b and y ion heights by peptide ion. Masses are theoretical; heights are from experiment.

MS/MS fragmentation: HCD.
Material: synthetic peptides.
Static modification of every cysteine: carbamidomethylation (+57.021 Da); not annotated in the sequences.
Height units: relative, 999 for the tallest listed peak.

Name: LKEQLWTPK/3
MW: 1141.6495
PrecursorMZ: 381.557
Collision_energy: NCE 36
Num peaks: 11
147.1128 300 y1
242.1863 110 b2
244.1656 999 y2
345.2133 240 y3
371.2289 60 b3
499.2875 60 b4
515.2900 40 y8(2+)
531.2925 50 y4
612.3715 20 b5
644.3766 20 y5
901.4778 20 y7

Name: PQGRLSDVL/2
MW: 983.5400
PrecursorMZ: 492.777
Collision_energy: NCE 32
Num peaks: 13
132.1019 200 y1
226.1186 80 b2
231.1703 30 y2
320.1823 20 b6(2+)
377.6957 999 b7(2+)
427.2299 100 b8(2+)
439.2412 20 b4
552.3253 10 b5
639.3573 20 b6
754.3842 649 b7
759.4359 340 y7
853.4526 190 b8
887.4945 360 y8

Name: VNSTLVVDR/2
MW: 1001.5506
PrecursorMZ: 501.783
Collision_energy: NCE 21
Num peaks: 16
175.1190 40 y1
214.1186 659 b2
290.1459 90 y2
301.1506 150 b3
389.2143 280 y3
395.2269 20 y7(2+)
402.1983 40 b4
452.2484 90 y8(2+)
488.2827 569 y4
515.2824 100 b5
601.3668 430 y5
614.3508 50 b6
702.4145 270 y6
713.4192 10 b7
789.4465 999 y7
903.4894 200 y8

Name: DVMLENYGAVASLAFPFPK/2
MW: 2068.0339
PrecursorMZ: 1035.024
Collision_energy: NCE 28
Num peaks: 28
147.1128 20 y1
215.1026 320 b2
244.1656 450 y2
346.1431 799 b3
391.2340 60 y3
459.2272 320 b4
488.2867 899 y4
588.2698 210 b5
635.3552 460 y5
702.3127 120 b6
706.3923 240 y6
819.4763 120 y7
865.3760 350 b7
906.5084 370 y8
922.3975 50 b8
927.9766 20 y17(2+)
977.5455 689 y9
993.4346 110 b9
1076.6139 400 y10
1092.5031 80 b10
1147.6510 200 y11
1163.5402 50 b11
1204.6725 999 y12
1367.7358 250 y13
1434.6934 20 b14
1481.7787 270 y14
1610.8213 150 y15
1723.9054 20 y16

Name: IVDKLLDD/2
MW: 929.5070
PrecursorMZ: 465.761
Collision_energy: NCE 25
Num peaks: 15
134.0448 60 y1
213.1598 260 b2
249.0717 100 y2
328.1867 10 b3
362.1558 10 y3
399.2420 30 b7(2+)
409.2187 20 y7(2+)
456.2816 30 b4
475.2399 20 y4
569.3657 70 b5
603.3348 40 y5
682.4498 70 b6
718.3618 999 y6
797.4767 50 b7
817.4302 410 y7

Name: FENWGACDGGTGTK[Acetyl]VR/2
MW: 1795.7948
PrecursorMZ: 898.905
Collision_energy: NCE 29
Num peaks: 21
175.1190 200 y1
274.1874 80 y2
277.1183 450 b2
391.1612 529 b3
444.2929 100 y3
545.3406 50 y4
546.7587 40 y10(2+)
577.2405 60 b4
602.3621 210 y5
634.2620 40 b5
703.4097 110 y6
703.8277 100 y13(2+)
705.2991 30 b6
760.4312 150 y7
817.4526 609 y8
932.4796 410 y9
1092.5103 669 y10
1163.5474 350 y11
1220.5688 999 y12
1406.6481 150 y13
1520.6910 40 y14

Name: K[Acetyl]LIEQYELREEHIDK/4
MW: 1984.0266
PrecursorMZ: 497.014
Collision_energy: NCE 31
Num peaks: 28
147.1128 170 y1
256.6450 50 y4(2+)
262.1397 410 y2
284.1969 569 b2
321.1663 40 y5(2+)
347.1892 80 y8(3+)
375.2238 190 y3
390.2034 10 y9(3+)
397.2809 350 b3
444.5579 80 y10(3+)
463.7382 60 y7(2+)
512.2827 100 y4
520.2802 370 y8(2+)
526.3235 180 b4
567.9529 70 y13(3+)
584.8015 559 y9(2+)
641.3253 30 y5
654.3821 90 b5
666.3331 779 y10(2+)
672.8615 50 b10(2+)
730.3624 549 y11(2+)
770.3679 30 y6
794.8837 999 y12(2+)
805.9123 30 b12(2+)
817.4454 10 b6
851.4258 110 y13(2+)
1039.5531 10 y8
1168.5957 10 y9

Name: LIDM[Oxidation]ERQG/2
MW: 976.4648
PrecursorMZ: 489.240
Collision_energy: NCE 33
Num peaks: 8
227.1754 120 b2
360.1990 70 y3
376.1556 20 y6(2+)
432.6976 40 y7(2+)
489.2378 120 b4
636.2770 160 y5
751.3040 999 y6
864.3880 190 y7